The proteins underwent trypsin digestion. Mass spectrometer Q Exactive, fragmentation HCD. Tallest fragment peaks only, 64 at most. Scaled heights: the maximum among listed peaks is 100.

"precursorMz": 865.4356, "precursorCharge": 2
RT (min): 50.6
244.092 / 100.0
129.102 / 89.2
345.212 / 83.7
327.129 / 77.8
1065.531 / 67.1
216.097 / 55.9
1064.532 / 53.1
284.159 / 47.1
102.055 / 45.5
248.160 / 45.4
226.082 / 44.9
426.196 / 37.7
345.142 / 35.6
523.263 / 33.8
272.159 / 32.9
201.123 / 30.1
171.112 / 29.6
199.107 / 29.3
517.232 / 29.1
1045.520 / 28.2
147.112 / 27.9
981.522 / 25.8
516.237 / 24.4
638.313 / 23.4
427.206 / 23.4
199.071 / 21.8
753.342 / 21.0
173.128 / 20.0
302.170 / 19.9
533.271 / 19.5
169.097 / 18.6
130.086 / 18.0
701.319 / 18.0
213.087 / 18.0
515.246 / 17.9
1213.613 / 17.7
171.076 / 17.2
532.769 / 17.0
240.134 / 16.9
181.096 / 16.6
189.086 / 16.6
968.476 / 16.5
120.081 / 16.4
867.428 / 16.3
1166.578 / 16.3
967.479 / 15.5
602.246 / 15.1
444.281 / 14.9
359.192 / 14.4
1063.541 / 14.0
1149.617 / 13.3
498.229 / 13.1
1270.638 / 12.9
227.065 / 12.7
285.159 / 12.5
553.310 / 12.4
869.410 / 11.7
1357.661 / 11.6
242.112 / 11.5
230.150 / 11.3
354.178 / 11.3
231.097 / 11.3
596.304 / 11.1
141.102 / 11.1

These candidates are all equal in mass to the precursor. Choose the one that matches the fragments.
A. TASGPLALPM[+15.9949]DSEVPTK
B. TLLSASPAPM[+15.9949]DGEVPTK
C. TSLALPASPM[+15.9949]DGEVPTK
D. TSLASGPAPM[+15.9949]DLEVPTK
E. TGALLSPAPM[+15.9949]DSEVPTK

Answer: D

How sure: 0.98
Fragment matches: 102.06 imm E | 129.10 y1-H2O | 130.09 y1-NH3 | 147.11 y1 | 171.08 b2-H2O | 189.09 b2 | 216.10 internal ASG | 230.15 y2-H2O | 242.11 internal SGP | 248.16 y2 | 272.16 internal SLA | 284.16 b3-H2O | 302.17 b3 | 345.21 y3 | 359.19 internal SLAS | 444.28 y4 | 523.26 y9^2+ | 596.30 b7-H2O | 602.25 internal PM[+15.9949]DLE | 701.32 internal PM[+15.9949]DLEV | 981.52 y9-CH4SO | 1045.52 y9 | 1149.62 y11-CH4SO | 1213.61 y11 | 1270.64 y12 | 1357.66 y13